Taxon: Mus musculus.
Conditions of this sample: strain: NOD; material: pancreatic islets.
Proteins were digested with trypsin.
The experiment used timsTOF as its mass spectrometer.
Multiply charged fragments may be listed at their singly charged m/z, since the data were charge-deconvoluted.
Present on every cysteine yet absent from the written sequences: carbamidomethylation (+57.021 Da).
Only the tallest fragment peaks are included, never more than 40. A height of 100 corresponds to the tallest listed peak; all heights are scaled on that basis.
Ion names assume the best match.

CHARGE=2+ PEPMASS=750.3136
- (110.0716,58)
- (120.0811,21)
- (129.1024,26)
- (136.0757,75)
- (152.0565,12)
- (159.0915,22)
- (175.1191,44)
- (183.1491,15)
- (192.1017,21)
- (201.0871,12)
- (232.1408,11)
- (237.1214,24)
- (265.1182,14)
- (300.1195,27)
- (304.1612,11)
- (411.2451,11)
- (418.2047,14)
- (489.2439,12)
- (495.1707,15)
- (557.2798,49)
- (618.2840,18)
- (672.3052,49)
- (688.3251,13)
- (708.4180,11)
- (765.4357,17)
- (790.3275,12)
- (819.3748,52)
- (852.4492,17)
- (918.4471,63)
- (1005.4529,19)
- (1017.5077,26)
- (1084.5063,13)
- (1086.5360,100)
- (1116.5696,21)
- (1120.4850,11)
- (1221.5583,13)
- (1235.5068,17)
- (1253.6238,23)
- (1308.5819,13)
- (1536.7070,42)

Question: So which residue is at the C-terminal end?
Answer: Arginine, written R.

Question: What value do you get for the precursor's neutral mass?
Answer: (m/z − 1.00728) × 2 = 1498.613 Da.

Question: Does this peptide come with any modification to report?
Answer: Yes (deamidation on N7).

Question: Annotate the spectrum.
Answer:
- y1, 175.12
- y5, 557.28
- y6, 672.31
- y7, 819.37
- y8, 1005.45
- y9, 1120.49
- y10, 1235.51
- b2, 265.12
- b4, 495.17
- a2, 237.12
- H immonium, 110.07
- F immonium, 120.08
- Y immonium, 136.08
- W immonium, 159.09

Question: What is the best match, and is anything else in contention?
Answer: YTDDWFN(deam)SHGTR
Estimated confidence: high

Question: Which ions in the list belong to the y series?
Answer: y1, y5, y6, y7, y8, y9 and y10.

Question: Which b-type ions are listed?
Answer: b2 and b4.